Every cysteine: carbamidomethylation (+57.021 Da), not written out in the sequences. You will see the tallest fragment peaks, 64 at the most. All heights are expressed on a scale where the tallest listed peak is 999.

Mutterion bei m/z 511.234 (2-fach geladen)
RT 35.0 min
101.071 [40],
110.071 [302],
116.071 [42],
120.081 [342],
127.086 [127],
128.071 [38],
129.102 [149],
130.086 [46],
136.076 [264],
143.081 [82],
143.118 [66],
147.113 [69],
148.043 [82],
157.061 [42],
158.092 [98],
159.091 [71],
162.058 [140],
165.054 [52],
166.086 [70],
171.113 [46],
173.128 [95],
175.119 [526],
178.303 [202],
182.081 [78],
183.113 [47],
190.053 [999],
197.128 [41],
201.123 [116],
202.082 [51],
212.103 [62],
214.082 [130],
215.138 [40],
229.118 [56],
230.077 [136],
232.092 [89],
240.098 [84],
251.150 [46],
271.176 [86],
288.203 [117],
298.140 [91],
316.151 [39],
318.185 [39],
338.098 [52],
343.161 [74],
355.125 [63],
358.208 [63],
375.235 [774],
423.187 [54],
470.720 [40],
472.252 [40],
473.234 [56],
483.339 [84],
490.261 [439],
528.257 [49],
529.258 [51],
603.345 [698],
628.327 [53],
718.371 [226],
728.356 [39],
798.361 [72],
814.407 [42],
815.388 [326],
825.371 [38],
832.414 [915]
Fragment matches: b1 = 190.053; y7 = 832.414; y3 = 375.235; y5 = 603.345; y1 = 175.119; y4 = 490.261; y7-NH3 = 815.388; y6 = 718.371; a1 = 162.058; int(ND) = 230.077; y2 = 288.203; int(SL) = 201.123; y1-NH3 = 158.092; int(SL-CO) = 173.128; int(LDS-H2O) = 298.140; y2-NH3 = 271.176; b2-CH4SO = 240.098; int(NDL) = 343.161; b3-CH4SO = 355.125; y3-NH3 = 358.208; int(DL) = 229.118; y4-NH3 = 473.234; int(ND-CO) = 202.082; int(SL-H2O) = 183.113; y7-H2O = 814.407; y4-H2O = 472.252; int(LDS) = 316.151
Best hit: (ac)-M(ox)NDLDSLR
Estimated confidence: very high
Alternative assignments: none
Modified residues: acetylation on the N-terminus and oxidation on M1; Monoisotopic mass: 1020.4546 Da; Share of listed intensity explained: 67%; Bond coverage: 7 of 7; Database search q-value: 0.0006; Measured neutral mass: 1020.453 Da

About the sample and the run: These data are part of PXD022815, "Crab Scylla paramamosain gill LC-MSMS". This one is from Scylla paramamosain. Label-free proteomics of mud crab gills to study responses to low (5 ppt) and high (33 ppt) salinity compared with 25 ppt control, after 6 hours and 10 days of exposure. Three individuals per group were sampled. Gill proteins extracted with 8 M urea and sonication, cleaned up, separated by SDS-PAGE in five fractions, in-gel trypsin digestion, fractions pooled; C18 nanoLC with 194 min gradient on Orbitrap Fusion Lumos, DDA HCD; MaxQuant LFQ. Digestion was done with trypsin. Instrument used: Orbitrap Fusion Lumos. Fragmentation used: HCD.